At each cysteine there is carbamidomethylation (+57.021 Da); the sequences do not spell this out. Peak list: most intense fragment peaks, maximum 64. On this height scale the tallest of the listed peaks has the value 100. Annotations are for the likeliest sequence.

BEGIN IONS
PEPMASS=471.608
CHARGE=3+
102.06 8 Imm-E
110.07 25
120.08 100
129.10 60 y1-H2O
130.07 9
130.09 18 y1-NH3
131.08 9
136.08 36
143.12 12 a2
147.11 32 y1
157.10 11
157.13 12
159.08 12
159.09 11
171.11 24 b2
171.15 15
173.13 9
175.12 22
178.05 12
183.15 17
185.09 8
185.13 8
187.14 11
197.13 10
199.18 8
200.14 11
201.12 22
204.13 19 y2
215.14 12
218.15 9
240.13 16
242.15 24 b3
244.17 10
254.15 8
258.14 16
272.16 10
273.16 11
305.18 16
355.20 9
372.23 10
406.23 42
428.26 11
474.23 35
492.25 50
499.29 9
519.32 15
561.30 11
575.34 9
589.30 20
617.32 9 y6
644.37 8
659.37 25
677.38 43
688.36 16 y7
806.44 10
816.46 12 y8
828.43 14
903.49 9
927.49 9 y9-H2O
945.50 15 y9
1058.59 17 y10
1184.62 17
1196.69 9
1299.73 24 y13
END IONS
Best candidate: IGALLEKANDALGK
ID confidence: 99%
Calculated monoisotopic mass: 1411.8035 Da | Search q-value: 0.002

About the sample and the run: The digestion used trypsin. These are deconvoluted peaks, so an ion of higher charge, the precursor included, can appear at its 1+ m/z.